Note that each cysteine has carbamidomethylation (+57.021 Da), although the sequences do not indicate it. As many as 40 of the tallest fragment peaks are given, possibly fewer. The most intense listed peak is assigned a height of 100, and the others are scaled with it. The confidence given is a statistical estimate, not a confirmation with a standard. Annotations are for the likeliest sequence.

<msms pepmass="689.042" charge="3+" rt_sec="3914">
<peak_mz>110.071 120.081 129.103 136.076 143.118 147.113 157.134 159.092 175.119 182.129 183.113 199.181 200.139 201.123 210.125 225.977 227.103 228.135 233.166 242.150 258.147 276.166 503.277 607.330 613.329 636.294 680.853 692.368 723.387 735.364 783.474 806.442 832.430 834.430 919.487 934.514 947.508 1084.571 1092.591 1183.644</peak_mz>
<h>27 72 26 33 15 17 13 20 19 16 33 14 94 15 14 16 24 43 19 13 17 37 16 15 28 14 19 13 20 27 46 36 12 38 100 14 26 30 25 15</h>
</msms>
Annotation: 175.12 -> y1+ +R | 276.17 -> y2+ +T | 636.29 -> y6+ | 735.36 -> y7+ +V | 834.43 -> y8+ +V | 947.51 -> y9+ +L | 1084.57 -> y10+ +H | 1183.64 -> y11+ +V | 806.44 -> y15++ | 919.49 -> y17++ +PE | 613.33 -> y17+++ | 228.14 -> b2+ +QV | 210.13 -> b2-H2O+ | 607.33 -> b11-H2O++ | 200.14 -> a2+ | 183.11 -> TV-H2O internal | 201.12 -> TV internal | 227.10 -> PE internal | 258.15 -> VAS internal | 110.07 -> immonium H
Ranking:
  QVPEVETVVHLVVASSDTR [0.90]
Modifications: none | Formula: C89H149N25O31 | Theoretical neutral mass: 2064.0851 Da

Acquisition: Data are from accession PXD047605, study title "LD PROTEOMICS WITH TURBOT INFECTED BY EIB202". The biological source of the sample is Scophthalmus maximus. The sample: material: liver lipid droplets; time: 48 hours post-injection; treatment: PBS injection (control). Protein digestion was performed with trypsin. The measurements used Q Exactive HF as the mass spectrometer and HCD for fragmentation.